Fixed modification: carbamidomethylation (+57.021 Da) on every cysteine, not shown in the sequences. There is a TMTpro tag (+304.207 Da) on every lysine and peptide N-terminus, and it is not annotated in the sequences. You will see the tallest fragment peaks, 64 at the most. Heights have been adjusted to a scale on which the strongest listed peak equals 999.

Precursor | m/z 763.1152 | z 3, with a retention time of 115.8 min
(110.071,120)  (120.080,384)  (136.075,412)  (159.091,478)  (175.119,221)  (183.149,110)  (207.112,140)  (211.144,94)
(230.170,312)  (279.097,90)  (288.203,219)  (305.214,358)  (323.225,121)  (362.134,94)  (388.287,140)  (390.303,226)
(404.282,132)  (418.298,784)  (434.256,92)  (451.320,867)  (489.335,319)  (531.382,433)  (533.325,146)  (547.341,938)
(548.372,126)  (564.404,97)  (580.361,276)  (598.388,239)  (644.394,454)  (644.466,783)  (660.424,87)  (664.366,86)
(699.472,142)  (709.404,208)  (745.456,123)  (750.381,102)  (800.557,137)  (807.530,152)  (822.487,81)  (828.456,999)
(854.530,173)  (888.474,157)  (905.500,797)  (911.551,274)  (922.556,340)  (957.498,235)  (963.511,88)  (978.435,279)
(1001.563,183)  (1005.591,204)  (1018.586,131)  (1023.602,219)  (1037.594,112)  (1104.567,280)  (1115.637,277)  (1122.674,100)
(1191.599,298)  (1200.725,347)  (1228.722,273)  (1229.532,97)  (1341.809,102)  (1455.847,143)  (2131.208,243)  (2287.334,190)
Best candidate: SIREDLPIINSFFK
Confidence: high, 99%
Mass error: +0.2 ppm; Intensity explained: 27%; Source protein: Transport and Golgi organization protein 1 homolog (Mia3, Q8BI84); Species: Mus musculus; Neutral mass: 2286.324 Da
Peak annotations: imm F 120.080, whole tag 305.214, y1 451.320, y2 598.388, y3 745.456, b5-NH3 888.474, b5 905.500, b6-NH3 1001.563, b6 1018.586, b7 1115.637, a8 1200.725, b8 1228.722, b9 1341.809, b10 1455.847, prec 2287.334
Probable co-eluting peptide: IEPPLGWSFEPTNVELR (3+, m/z 763.41): y1 175.119, y2 288.203, b2 547.341, b3 644.394, y7 828.456, b5 854.530, b6 911.551, y8 957.498, y9 1104.567, y10 1191.599

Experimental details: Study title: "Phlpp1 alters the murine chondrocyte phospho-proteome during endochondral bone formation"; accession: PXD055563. Organism of origin: Mus musculus. Sample details: material: chondrocytes; extract: total protein (unenriched); fraction: 06. Proteins were subjected to digestion with trypsin. What were the spectra measured on? Orbitrap Fusion Lumos.